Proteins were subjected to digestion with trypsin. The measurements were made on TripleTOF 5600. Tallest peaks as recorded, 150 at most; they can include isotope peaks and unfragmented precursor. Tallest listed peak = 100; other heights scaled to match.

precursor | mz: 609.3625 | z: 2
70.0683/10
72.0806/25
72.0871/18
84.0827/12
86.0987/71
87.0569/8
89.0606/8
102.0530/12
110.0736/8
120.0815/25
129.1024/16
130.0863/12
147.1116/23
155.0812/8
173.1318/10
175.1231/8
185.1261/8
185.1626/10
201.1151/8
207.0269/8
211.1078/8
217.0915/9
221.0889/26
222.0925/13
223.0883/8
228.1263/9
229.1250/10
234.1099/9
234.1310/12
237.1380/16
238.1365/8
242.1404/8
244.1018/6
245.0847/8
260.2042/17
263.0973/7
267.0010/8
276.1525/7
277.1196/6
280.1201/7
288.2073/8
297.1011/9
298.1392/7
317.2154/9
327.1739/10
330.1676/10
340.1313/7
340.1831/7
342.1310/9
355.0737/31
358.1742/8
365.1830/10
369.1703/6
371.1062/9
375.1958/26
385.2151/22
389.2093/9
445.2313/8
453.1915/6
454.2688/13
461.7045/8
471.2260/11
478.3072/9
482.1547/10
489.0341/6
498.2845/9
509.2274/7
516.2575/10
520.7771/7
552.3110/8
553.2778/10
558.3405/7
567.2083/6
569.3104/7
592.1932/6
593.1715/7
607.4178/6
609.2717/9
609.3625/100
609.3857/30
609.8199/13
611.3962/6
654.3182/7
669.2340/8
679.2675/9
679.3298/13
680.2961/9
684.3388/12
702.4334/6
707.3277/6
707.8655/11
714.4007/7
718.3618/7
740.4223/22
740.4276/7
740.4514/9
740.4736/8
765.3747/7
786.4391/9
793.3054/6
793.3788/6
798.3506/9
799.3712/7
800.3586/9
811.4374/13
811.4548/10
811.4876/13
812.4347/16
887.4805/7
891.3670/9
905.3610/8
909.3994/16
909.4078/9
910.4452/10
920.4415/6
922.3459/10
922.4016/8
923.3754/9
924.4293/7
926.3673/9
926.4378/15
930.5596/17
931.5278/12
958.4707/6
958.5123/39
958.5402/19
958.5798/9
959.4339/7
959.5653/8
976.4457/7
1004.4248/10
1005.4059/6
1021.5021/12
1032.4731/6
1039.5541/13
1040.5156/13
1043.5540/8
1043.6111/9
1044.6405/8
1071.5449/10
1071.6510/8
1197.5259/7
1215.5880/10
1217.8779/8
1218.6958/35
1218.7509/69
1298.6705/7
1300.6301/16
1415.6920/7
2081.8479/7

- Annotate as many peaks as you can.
  y1 +K: 147.1116
y2 +I: 260.2042
y4 +AF: 478.3072
b3 +RLD: 385.2151
b4 +I: 498.2845
b5 +L: 611.3962
b6 +E: 740.4223
b7 +A: 811.4548
b8 +F: 958.5402
b9 +I: 1071.6510
y1-H2O: 129.1024
y1-NH3: 130.0863
y6-H2O: 702.4334
y8-H2O: 930.5596
y8-NH3: 931.5278
y9-H2O: 1043.6111
p^2+: 609.3625
imm K-NH3: 84.0827
imm L/I: 86.0987
imm E: 102.0530
imm F: 120.0815

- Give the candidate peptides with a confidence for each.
  RLDILEAFIK - 99%

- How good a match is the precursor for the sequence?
  Theoretical m/z = 609.3663, thus error = -6.2 ppm.